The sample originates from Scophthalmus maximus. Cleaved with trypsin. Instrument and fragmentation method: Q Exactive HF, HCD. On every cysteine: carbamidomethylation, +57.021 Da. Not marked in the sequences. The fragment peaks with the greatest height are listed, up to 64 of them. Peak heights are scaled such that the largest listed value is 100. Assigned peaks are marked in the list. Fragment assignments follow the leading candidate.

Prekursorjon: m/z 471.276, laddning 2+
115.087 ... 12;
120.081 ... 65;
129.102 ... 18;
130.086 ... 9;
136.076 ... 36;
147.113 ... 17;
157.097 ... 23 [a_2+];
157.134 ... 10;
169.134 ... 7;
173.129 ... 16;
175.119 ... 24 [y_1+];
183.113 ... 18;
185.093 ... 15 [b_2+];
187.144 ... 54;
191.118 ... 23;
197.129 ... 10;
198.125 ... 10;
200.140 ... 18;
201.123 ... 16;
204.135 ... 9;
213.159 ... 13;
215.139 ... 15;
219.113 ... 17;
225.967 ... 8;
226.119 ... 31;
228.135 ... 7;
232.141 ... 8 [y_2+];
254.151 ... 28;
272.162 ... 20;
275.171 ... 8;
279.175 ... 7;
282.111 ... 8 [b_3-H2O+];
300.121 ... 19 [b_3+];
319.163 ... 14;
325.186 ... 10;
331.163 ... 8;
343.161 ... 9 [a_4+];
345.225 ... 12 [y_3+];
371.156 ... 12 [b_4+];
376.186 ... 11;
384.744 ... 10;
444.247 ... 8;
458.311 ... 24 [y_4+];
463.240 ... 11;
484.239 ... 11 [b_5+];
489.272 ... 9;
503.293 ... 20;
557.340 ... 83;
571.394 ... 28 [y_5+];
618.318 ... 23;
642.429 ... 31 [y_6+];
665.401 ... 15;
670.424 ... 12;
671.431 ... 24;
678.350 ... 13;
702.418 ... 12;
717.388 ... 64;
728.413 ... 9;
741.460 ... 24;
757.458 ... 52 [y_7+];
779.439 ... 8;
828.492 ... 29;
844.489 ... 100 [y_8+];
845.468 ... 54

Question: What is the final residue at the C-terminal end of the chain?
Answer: Arginine (R)

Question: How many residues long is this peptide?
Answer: 9 amino acid residues.

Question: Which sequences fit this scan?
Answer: PSDALILGR
Match probability: 99%

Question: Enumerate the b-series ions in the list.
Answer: b2, b3, b4 and b5.